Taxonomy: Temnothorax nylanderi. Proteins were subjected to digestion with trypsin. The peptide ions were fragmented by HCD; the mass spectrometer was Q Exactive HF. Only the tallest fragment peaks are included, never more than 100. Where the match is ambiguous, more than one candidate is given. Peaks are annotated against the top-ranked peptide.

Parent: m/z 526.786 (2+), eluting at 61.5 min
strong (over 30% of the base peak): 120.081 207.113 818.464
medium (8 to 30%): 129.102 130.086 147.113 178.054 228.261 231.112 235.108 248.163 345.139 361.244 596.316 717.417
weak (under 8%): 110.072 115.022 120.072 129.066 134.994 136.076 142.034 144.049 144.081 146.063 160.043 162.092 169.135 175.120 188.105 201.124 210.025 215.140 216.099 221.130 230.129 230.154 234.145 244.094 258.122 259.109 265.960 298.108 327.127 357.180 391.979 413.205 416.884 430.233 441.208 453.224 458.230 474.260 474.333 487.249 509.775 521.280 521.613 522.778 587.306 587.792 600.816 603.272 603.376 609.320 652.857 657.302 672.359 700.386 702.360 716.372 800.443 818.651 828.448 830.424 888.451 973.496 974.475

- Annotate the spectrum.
  y1 at 147.113; y2 at 248.163; y3 at 361.244; y4 at 474.333; y5 at 603.376; y6 at 717.417; y7 at 818.464; b2 at 235.108; y1-18 at 129.102; y1-17 at 130.086; y2-18 at 230.154; y6-17 at 700.386; y7-18 at 800.443; y8-18^2+ at 474.260; b8-18 at 888.451; a2 at 207.113; int TN-28 at 188.105; int LT at 215.140; int TN at 216.099; int NE at 244.094; int TNE at 345.139; int NEI at 357.180; Imm-F at 120.081

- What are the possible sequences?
  SFTNEILTK, probability 99%

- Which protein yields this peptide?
  Glucose-6-phosphate isomerase (LOC112453338, A0A6J1PKE6, Temnothorax curvispinosus), residues 135 to 143; number of other genes with the same peptide: 1.